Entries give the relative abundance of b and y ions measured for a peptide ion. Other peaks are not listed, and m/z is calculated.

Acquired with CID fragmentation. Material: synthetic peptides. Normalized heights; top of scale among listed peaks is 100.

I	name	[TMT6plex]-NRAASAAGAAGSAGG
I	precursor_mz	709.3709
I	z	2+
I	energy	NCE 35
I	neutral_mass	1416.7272
1. m/z = 291.13; relInt = 1; id = y4
2. m/z = 344.21; relInt = 3; id = b1
3. m/z = 348.15; relInt = 2; id = y5
4. m/z = 419.19; relInt = 3; id = y6
5. m/z = 436.25; relInt = 5; id = b7 2+
6. m/z = 464.76; relInt = 14; id = b8 2+
7. m/z = 500.31; relInt = 30; id = b2
8. m/z = 535.80; relInt = 32; id = b10 2+
9. m/z = 547.25; relInt = 2; id = y8
10. m/z = 564.31; relInt = 46; id = b11 2+
11. m/z = 571.35; relInt = 2; id = b3
12. m/z = 607.83; relInt = 100; id = b12 2+
13. m/z = 618.28; relInt = 3; id = y9
14. m/z = 642.39; relInt = 11; id = b4
15. m/z = 643.34; relInt = 64; id = b13 2+
16. m/z = 671.85; relInt = 51; id = b14 2+
17. m/z = 689.32; relInt = 2; id = y10
18. m/z = 729.42; relInt = 3; id = b5
19. m/z = 776.35; relInt = 1; id = y11
20. m/z = 800.46; relInt = 9; id = b6
21. m/z = 871.49; relInt = 16; id = b7
22. m/z = 928.52; relInt = 7; id = b8
23. m/z = 999.55; relInt = 19; id = b9
24. m/z = 1070.59; relInt = 18; id = b10
25. m/z = 1074.53; relInt = 3; id = y14
26. m/z = 1127.61; relInt = 11; id = b11
27. m/z = 1214.64; relInt = 5; id = b12
//

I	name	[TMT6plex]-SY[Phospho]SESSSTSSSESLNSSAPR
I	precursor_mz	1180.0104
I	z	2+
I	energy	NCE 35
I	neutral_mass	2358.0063
1. m/z = 343.21; relInt = 4; id = y3
2. m/z = 430.24; relInt = 15; id = y4
3. m/z = 517.27; relInt = 22; id = y5
4. m/z = 524.26; relInt = 2; id = y10 2+
5. m/z = 560.23; relInt = 4; id = b2
6. m/z = 567.77; relInt = 33; id = y11 2+
7. m/z = 611.29; relInt = 6; id = y12 2+
8. m/z = 631.32; relInt = 19; id = y6
9. m/z = 647.26; relInt = 19; id = b3
10. m/z = 661.81; relInt = 5; id = y13 2+
11. m/z = 705.33; relInt = 3; id = y14 2+
12. m/z = 744.40; relInt = 32; id = y7
13. m/z = 748.84; relInt = 5; id = y15 2+
14. m/z = 776.31; relInt = 68; id = b4
15. m/z = 831.43; relInt = 100; id = y8
16. m/z = 863.34; relInt = 21; id = b5
17. m/z = 900.40; relInt = 3; id = y18 2+
18. m/z = 950.37; relInt = 23; id = b6
19. m/z = 960.47; relInt = 37; id = y9
20. m/z = 1021.91; relInt = 22; id = y19 2+
21. m/z = 1037.40; relInt = 6; id = b7
22. m/z = 1047.51; relInt = 60; id = y10
23. m/z = 1134.54; relInt = 92; id = y11
24. m/z = 1138.45; relInt = 43; id = b8
25. m/z = 1221.57; relInt = 35; id = y12
26. m/z = 1312.51; relInt = 6; id = b10
27. m/z = 1322.62; relInt = 35; id = y13
28. m/z = 1409.65; relInt = 25; id = y14
29. m/z = 1496.68; relInt = 20; id = y15
30. m/z = 1528.59; relInt = 24; id = b12
31. m/z = 1583.71; relInt = 43; id = y16
32. m/z = 1615.62; relInt = 3; id = b13
33. m/z = 1712.76; relInt = 10; id = y17
34. m/z = 1728.71; relInt = 15; id = b14
35. m/z = 1799.79; relInt = 15; id = y18
36. m/z = 1842.75; relInt = 33; id = b15
//

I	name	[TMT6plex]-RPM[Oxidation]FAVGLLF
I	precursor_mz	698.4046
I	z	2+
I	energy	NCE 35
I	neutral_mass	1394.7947
1. m/z = 279.17; relInt = 7; id = y2
2. m/z = 386.27; relInt = 6; id = b1
3. m/z = 392.25; relInt = 2; id = y3
4. m/z = 424.74; relInt = 2; id = b5 2+
5. m/z = 449.28; relInt = 1; id = y4
6. m/z = 474.27; relInt = 6; id = b6 2+
7. m/z = 502.78; relInt = 16; id = b7 2+
8. m/z = 548.34; relInt = 1; id = y5
9. m/z = 559.32; relInt = 81; id = b8 2+
10. m/z = 615.87; relInt = 100; id = b9 2+
11. m/z = 630.36; relInt = 2; id = b3
12. m/z = 777.43; relInt = 1; id = b4
13. m/z = 848.47; relInt = 4; id = b5
14. m/z = 947.53; relInt = 8; id = b6
15. m/z = 1004.55; relInt = 8; id = b7
16. m/z = 1010.54; relInt = 2; id = y9
17. m/z = 1117.64; relInt = 20; id = b8
18. m/z = 1230.72; relInt = 2; id = b9
//